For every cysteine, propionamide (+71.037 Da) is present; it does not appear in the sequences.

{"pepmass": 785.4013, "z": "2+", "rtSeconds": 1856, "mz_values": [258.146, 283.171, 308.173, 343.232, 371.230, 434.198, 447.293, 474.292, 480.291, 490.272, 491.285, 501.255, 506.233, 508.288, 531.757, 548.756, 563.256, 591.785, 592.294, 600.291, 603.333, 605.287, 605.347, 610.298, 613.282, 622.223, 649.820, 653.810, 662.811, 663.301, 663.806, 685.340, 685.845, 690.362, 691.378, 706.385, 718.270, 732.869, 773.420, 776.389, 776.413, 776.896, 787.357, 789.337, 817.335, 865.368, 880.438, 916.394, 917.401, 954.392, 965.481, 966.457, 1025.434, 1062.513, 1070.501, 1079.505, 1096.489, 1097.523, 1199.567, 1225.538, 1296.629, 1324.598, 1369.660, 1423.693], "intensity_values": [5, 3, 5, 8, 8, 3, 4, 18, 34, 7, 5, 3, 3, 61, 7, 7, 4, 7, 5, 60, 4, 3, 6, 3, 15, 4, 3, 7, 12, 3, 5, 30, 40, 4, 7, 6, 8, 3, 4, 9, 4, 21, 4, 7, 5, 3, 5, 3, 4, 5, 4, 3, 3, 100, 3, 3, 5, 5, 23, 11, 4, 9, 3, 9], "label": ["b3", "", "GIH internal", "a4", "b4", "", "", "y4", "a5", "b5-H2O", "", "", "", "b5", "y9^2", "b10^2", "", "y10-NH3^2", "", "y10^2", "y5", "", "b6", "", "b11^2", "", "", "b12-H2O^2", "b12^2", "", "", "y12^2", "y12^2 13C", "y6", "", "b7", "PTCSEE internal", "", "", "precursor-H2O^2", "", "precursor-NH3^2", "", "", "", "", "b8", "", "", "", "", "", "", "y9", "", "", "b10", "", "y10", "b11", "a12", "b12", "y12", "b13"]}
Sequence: TVGIHPTCSEEVVK [near certain]
Modifications: only the fixed ones | Chemical formula: C67H112N18O23S | Calculated monoisotopic mass: 1568.7868 Da | Explained intensity: 82% | Bonds covered: 12 of 13 | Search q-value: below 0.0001 | Protein's organism: Homo sapiens | Stretches of unproven order: T1-V2

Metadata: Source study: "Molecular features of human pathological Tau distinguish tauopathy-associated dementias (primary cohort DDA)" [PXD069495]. Species: Homo sapiens. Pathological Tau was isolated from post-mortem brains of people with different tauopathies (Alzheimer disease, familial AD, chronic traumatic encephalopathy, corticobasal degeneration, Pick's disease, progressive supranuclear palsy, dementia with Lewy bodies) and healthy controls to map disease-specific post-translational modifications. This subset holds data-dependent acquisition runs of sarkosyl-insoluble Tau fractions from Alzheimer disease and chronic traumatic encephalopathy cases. Conditions of this sample: material: cerebral cortex; clinical group: chronic traumatic encephalopathy; extract: sarkosyl-insoluble fraction. Digest: trypsin. Note that the instrument was timsTOF Pro.